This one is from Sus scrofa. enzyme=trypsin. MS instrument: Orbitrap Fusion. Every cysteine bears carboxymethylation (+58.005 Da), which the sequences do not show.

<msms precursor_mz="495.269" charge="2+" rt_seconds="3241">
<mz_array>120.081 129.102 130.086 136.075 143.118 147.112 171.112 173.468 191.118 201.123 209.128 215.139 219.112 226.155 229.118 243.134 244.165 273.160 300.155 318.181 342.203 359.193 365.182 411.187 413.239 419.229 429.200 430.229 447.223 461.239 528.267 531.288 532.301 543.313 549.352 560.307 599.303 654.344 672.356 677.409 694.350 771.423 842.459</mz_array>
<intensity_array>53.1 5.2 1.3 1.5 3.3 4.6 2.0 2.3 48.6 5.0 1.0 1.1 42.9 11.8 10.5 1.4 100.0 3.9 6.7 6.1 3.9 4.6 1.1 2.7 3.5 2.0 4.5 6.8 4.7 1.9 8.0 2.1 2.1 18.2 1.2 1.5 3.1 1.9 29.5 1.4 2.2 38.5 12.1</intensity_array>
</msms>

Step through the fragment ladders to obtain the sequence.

The precursor is at m/z 495.269, its charge is 2+, and its neutral mass is 988.523 Da.

From the C-terminus, the y series, with water plus one proton (19.018) as its origin:
y1 147.112: +128.094 = K
y2 244.165: +97.053 = P
y3 359.193: +115.028 = D
y4 430.229: +71.036 = A
y5 543.313: +113.084 = L/I
y6 672.356: +129.043 = E
y7 771.423: +99.067 = V
y8 842.459: +71.036 = A
End of the y ladder to MH+: 147.07 = F

b series (read from the N-terminus; start 1.007, a proton):
b2 219.112: +218.105 = possibly A + F (order not shown)
b3 318.181: +99.069 = V
b4 447.223: +129.042 = E
b5 560.307: +113.084 = L/I

It matches FAVELADPK, which is 988.523 Da by calculation. Note that the steps do not separate L from I.

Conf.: 0.99
Assigned peaks: y1+ (147.112) | y2+ (244.165) | y3+ (359.193) | y4+ (430.229) | y5+ (543.313) | y6+ (672.356) | y7+ (771.423) | y8+ (842.459) | b2+ (219.112) | b3+ (318.181) | b4+ (447.223) | b5+ (560.307) | y1-H2O+ (129.102) | y1-NH3+ (130.086) | y2-H2O+ (226.155) | y6-H2O+ (654.344) | a2+ (191.118) | a4+ (419.229) | int. AV-CO (143.118) | int. AV (171.112) | int. VE-CO (201.123) | int. EL-CO (215.139) | int. VE (229.118) | int. EL (243.134) | int. AVE (300.155) | int. VEL (342.203) | int. AVEL (413.239) | int. ELAD (429.200) | immonium F (120.081)